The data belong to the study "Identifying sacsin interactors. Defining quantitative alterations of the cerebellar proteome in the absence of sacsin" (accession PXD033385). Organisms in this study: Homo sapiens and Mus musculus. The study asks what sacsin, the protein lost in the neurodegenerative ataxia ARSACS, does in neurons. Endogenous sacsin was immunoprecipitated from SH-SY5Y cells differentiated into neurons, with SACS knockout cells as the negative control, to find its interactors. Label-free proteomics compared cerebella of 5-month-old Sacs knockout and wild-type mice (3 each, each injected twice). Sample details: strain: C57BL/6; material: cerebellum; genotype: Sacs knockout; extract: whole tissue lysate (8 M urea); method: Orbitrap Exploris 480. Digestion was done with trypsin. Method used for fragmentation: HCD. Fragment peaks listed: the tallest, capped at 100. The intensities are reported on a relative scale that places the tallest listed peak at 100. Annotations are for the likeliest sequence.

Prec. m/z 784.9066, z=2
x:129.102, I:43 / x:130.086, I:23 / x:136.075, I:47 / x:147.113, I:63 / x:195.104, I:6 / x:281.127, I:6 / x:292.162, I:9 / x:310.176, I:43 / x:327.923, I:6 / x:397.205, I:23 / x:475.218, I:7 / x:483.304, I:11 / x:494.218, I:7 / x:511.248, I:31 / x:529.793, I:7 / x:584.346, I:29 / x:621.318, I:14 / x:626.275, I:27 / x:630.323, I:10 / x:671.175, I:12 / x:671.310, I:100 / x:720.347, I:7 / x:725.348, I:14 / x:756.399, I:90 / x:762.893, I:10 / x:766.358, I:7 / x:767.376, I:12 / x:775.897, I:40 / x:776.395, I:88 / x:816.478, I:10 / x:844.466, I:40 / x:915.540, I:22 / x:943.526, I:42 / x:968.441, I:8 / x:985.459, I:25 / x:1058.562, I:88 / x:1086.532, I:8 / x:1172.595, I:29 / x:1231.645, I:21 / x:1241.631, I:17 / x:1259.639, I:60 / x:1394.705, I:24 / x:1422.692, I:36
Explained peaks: b9 1058.562, precursor-NH3(2+) 776.395, y1 147.113, b11 1259.639, immonium Y 136.075, y1-H2O 129.102, y2 310.176, b8 943.526, precursor-H2O(2+) 775.897, b7 844.466, b12 1422.692, y4 511.248, b10 1172.595, b5 584.346, y5 626.275, y8 985.459, y12-H2O 1394.705, y1-NH3 130.086, y3 397.205, a8 915.540, a11 1231.645, b11-H2O 1241.631, y6 725.348, b11-H2O(2+) 621.318, b4 483.304, b11(2+) 630.323, y2-H2O 292.162, y8-NH3 968.441, b9(2+) 529.793, y4-NH3 494.218, int(PYVD) 475.218
Plausible peptides:
* RLVNTPYVDNSYK	0.99
Elemental formula: C70H109N19O22
Cleavages seen: 8 of 12
Neutral mass: 1567.799 Da
Stretches of unproven order: R1-N4, P6-Y7